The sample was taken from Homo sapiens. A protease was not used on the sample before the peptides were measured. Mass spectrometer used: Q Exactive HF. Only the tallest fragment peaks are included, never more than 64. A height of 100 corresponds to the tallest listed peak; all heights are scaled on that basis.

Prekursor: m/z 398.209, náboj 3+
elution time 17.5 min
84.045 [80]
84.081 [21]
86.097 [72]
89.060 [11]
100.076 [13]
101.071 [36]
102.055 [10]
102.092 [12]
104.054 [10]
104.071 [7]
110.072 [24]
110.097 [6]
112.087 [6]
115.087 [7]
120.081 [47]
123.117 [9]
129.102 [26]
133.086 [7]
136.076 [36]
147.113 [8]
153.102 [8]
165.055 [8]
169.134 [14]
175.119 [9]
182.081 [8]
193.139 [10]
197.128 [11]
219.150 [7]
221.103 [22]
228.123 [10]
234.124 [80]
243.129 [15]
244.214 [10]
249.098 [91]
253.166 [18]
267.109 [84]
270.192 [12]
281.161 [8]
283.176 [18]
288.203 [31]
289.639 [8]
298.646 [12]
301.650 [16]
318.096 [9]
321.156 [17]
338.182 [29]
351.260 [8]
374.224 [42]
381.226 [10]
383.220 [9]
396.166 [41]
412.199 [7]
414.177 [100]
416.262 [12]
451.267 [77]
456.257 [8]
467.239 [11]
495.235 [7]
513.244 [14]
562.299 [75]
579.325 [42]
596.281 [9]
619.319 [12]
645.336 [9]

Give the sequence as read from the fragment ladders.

Neutral mass 1191.605 Da (precursor m/z 398.209, 3+).

From a start of water plus a proton (19.018), the y ions read from the C-terminal end:
y1 182.081: +163.063 = Y
y2 338.182: +156.101 = R
y3 451.267: +113.085 = L/I
y4 579.325: +128.058 = Q
From the final y ion to the full peptide (MH+): 613.29 = residues not identified by this step

With a proton (1.007) as the starting point, the b ladder from the N-terminus reads:
b2 267.109: +266.102 = a gap, perhaps E + H
b3 414.177: +147.068 = F
b4 513.244: +99.067 = V

b 513.244 plus y 579.325 differs from the neutral mass plus two protons by 101.05 = T

Result: (266.102 Da)FVTQLRY, incomplete where a mass is shown. Leu and Ile weigh the same, so both are written L.

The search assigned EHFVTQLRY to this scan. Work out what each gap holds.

EH accounts for the 266.102 gap (calc. 266.102).
Calculated mass 1191.604 Da; observed 1191.605 Da.

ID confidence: very strong, 99%
Identified fragments:
414.177	b3
249.098	b2-H2O
267.109	b2
84.045	imm. E-H2O
451.267	y3
562.299	y4-NH3
86.097	imm. L/I
120.081	imm. F
579.325	y4
396.166	b3-H2O
101.071	imm. Q
136.076	imm. Y
338.182	y2
110.072	imm. H
321.156	y2-NH3
513.244	b4
298.646	b5-H2O^2
270.192	LR internal
102.055	a1
596.281	b5-H2O
182.081	y1
495.235	b4-H2O
112.087	imm. R-NH3